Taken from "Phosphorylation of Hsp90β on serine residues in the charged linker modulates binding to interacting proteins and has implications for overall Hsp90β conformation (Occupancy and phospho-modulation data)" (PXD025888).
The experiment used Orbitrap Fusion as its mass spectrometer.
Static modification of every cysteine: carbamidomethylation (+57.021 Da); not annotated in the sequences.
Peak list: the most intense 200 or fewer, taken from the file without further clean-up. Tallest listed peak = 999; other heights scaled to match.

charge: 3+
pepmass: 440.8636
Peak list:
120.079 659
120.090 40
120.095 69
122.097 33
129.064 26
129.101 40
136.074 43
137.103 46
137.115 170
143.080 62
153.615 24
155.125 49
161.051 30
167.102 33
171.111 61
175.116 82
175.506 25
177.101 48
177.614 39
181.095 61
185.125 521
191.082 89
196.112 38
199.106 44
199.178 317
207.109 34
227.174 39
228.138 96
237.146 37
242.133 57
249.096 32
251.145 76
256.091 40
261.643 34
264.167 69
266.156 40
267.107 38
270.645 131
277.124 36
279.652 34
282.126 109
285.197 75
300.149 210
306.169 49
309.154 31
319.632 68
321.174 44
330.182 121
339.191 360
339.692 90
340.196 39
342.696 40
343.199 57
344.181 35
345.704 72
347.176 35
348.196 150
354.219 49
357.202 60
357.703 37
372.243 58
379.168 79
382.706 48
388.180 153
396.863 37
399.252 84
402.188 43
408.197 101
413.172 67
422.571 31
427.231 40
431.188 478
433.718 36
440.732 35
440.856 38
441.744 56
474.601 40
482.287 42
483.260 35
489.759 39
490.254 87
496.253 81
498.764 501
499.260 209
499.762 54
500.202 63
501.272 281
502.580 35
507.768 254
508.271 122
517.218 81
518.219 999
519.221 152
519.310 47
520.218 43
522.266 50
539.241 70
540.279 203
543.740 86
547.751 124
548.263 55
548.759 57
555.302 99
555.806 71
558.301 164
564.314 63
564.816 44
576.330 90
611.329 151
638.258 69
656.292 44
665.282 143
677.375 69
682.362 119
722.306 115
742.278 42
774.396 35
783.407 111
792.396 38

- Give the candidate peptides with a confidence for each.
  - K(+8)R(+10)S(ph)EGFSMDR(+10)	0.99

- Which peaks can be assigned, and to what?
  y1 = 185.125, y2 = 300.149, y3 = 431.188, y4 = 518.219, y5 = 665.282, y6 = 722.306, y3-H2O = 413.172, y4-H2O = 500.202, y9-H3PO4++ = 543.740, b3-H3PO4 = 372.243, b4-H3PO4++ = 251.145, b5-H3PO4 = 558.301, b5-H3PO4++ = 279.652, b7-H3PO4 = 792.396, precursor-H3PO4+++ = 408.197, precursor+++ = 440.856, immonium F = 120.079, y4 isotope = 519.221, y4 2nd isotope = 520.218

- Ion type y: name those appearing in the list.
  y1, y2, y3, y4, y5 and y6.